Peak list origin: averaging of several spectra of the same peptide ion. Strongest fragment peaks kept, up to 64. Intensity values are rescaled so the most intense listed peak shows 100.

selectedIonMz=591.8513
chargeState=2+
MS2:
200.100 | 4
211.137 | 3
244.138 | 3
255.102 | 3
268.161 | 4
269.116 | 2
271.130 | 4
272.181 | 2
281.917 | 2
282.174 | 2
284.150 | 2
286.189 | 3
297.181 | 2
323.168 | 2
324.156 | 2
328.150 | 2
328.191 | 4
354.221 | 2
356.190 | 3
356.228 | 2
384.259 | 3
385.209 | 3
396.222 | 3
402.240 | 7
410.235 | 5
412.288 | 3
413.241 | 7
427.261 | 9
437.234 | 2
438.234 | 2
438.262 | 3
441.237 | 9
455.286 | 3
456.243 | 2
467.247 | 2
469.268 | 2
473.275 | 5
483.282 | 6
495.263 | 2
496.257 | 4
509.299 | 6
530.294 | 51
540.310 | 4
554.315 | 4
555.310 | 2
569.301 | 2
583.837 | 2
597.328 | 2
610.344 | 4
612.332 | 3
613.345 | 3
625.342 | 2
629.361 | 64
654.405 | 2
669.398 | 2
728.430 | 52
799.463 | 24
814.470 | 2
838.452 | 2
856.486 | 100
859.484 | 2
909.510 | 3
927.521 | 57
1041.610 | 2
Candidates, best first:
1. AALAGAVVGAGGLR (99%)
Modified residues: none; Elemental formula: C51H91N17O15; Calculated monoisotopic mass: 1181.6881 Da; Matched intensity: 72%; Cleavages seen: 8 of 13; Order not fixed by the main ion series: A1-L3, G11-R14
Peak identities:
- 200.100: int(AGA)
- 328.191: y3-17
- 385.209: y4-17
- 402.240: y4
- 456.243: y5-17
- 473.275: y5
- 530.294: y6
- 554.315: b7
- 555.310: b7 iso1
- 612.332: y7-17
- 629.361: y7
- 728.430: y8
- 799.463: y9
- 856.486: y10
- 927.521: y11

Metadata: Biological source: Zea mays. Fragmentation was done with CID.